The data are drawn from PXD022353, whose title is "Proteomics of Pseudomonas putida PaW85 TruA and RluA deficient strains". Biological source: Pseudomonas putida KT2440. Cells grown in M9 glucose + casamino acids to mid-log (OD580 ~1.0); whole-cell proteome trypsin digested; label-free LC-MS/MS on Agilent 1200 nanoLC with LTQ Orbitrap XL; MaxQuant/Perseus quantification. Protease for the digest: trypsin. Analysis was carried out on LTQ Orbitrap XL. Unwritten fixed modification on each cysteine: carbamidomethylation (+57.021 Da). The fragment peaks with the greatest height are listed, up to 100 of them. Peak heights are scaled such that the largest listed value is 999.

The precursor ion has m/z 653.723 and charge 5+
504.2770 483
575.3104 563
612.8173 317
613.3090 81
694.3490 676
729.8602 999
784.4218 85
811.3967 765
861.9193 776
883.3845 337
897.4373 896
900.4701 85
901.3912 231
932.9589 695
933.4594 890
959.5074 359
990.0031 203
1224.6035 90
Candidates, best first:
  AAGLNGDSNTIWSLAATYAYGAHSFTLAHQR [0.45]
  AAGLNGDSNTIWSLAATYAYGAHSFTIAHQR [0.45]
The I/L forms fit the peaks equally well.
Measured neutral mass: 3263.579 Da
Peak labels for the first candidate: 729.86 [y(13)++] | 897.44 [y(16)++] | 933.46 [y(17)++ 13C] | 861.92 [y(15)++] | 811.40 [y(14)++] | 932.96 [y(17)++] | 694.35 [y(12)++] | 575.31 [y(10)-H2O++] | 959.51 [y(8)+] | 883.38 [b(10)-H2O+] | 612.82 [y(11)++] | 901.39 [b(10)+] | 1224.60 [y(11)+]